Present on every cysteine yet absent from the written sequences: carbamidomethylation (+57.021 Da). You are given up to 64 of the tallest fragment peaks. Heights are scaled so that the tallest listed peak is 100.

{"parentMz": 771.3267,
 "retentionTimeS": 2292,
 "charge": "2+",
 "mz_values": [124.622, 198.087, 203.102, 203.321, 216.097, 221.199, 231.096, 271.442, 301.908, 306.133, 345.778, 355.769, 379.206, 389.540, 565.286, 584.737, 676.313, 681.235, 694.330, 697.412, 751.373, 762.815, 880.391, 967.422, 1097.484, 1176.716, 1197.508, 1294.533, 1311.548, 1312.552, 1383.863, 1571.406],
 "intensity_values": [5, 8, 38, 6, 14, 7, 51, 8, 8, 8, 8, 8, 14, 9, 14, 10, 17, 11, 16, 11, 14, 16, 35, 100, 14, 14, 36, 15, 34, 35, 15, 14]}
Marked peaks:
m/z 967.422: y8
m/z 231.096: b2
m/z 203.102: a2
m/z 1197.508: y10
m/z 1312.552: y11 13C
m/z 880.391: y7
m/z 1311.548: y11
m/z 676.313: y5-H2O
m/z 762.815: parent-NH3++
m/z 694.330: y5
m/z 1294.533: y11-NH3
m/z 565.286: y4
m/z 216.097: int NT
m/z 379.206: y3
m/z 198.087: int NT-H2O
Hits: {"TENTESGEEWRGF": "almost certain"}
Mods: none
Elemental formula: C65H92N18O26
Calculated monoisotopic mass: 1540.6430 Da
Share of listed intensity explained: 72%
Backbone bonds with an ion: 7 of 12
Precursor neutral mass: 1540.639 Da

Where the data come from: Sample species: Homo sapiens. Fragmented by HCD.